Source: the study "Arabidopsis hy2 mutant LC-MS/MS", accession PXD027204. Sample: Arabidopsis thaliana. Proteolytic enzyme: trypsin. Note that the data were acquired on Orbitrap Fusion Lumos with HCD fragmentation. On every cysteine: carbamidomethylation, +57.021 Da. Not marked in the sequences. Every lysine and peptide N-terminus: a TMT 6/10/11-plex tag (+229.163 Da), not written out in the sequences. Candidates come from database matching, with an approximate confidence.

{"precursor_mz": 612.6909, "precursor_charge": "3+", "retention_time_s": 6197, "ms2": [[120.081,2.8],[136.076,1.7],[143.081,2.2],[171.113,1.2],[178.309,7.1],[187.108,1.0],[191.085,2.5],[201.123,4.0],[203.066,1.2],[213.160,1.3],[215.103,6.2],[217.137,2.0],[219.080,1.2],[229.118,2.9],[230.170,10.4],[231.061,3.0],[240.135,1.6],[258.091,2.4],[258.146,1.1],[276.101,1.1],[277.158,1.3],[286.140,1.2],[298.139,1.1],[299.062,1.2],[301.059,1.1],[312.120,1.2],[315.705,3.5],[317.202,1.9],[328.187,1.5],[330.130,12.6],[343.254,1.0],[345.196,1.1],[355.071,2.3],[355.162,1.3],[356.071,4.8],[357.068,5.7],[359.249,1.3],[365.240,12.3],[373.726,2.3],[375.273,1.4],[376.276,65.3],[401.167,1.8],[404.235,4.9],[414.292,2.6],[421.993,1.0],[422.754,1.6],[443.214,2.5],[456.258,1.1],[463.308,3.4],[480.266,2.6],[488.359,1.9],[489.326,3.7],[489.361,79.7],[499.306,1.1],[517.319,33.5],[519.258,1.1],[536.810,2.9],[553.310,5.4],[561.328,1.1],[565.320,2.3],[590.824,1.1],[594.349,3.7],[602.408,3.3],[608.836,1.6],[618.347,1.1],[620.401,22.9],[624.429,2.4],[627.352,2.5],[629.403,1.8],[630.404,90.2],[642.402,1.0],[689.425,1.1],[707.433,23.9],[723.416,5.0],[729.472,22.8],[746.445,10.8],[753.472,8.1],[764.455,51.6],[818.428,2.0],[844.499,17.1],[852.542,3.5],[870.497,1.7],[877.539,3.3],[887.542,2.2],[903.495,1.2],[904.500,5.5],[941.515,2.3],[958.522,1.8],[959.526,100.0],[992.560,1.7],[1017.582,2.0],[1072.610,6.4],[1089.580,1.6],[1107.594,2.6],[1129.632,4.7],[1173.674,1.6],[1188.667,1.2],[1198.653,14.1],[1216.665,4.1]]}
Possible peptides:
1. SSLLVDDLGSMLK [0.99]
Mods: only the fixed ones | Elemental formula: C75[13C]8H144N16[15N]2O25S | Explained intensity: 83%
Ions assigned: 171.113 int LG, 187.108 int VD-CO, 191.085 int SM-CO, 201.123 int SL, 203.066 int DD-CO, 213.160 int LV, 215.103 int VD, 219.080 int SM, 229.118 int DL, 230.170 intact tag, 231.061 int DD, 240.135 int LGS-H2O, 258.091 int GSM-H2O, 258.146 int LGS, 276.101 int GSM, 286.140 int DLG, 317.202 b1, 328.187 int LVD, 330.130 int VDD, 359.249 y1-NH3, 373.726 y5-H2O++, 376.276 y1, 401.167 int DDLG, 404.235 b2, 443.214 int LVDD, 489.326 a3, 489.361 y2, 499.306 b3-H2O, 517.319 b3, 602.408 a4, 620.401 y3, 630.404 b4, 689.425 y4-H2O, 707.433 y4, 729.472 b5, 746.445 y5-H2O, 764.455 y5, 844.499 b6, 877.539 y6, 941.515 b7-H2O, 959.526 b7, 992.560 y7, 1072.610 b8, 1089.580 y8-H2O, 1107.594 y8, 1129.632 b9, 1188.667 a10, 1198.653 b10-H2O, 1216.665 b10